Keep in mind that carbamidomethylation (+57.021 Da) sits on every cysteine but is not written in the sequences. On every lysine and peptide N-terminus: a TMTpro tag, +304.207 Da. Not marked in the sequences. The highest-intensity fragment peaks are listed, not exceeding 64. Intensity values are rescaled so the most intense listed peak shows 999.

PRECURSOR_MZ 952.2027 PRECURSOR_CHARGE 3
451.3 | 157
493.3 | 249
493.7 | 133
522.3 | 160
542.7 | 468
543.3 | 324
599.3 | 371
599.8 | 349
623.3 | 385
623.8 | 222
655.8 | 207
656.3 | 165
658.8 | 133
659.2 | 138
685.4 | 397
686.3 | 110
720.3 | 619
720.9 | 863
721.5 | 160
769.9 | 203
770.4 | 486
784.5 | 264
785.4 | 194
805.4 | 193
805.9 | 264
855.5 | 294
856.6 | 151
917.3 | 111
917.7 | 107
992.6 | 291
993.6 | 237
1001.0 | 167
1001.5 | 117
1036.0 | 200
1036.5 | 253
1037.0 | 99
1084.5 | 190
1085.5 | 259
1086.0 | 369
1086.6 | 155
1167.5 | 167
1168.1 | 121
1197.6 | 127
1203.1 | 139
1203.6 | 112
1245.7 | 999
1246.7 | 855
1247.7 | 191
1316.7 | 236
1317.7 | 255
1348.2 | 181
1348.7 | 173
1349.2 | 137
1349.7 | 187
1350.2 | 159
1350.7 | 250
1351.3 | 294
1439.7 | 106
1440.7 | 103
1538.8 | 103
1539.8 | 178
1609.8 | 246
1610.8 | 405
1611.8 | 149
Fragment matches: 451.3 y1 | 493.3 b6 2+ | 522.3 y2 | 542.7 b7 2+ | 599.3 b8 2+ | 655.8 b9 2+ | 658.8 y10 2+ | 685.4 y3 | 686.3 y3 isotope | 720.9 b10 2+ | 770.4 b11 2+ | 784.5 y4 | 805.9 b12 2+ | 855.5 y5 | 856.6 y5 isotope | 992.6 y6 | 1036.0 b17 2+ or y17 2+ | 1084.5 b7 | 1086.0 b18 2+ | 1197.6 b8 | 1245.7 y9 | 1246.7 y9 isotope | 1316.7 y10 | 1439.7 b10 | 1440.7 b10 isotope | 1538.8 b11 | 1609.8 b12
Peptide: EVHDEAVLLEVAPGVHAVYAK
Posterior probability: 0.99
PTMs: only the fixed ones; Calculated mass: 2853.5886 Da; Precursor mass error: -0.8 ppm; Explained intensity: 52%; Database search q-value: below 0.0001; Precursor neutral mass: 2853.586 Da; Residues whose order the peaks leave open: E1-A6, P13-V15

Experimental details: The sample was taken from Streptomyces formicae. Experimental condition: material: whole-cell biomass; medium: SFM agar; time: 5 days growth. Protein cleavage by trypsin. Recorded with CID fragmentation (instrument: Orbitrap Eclipse). MS2 resolution: low (0.5 m/z tolerance).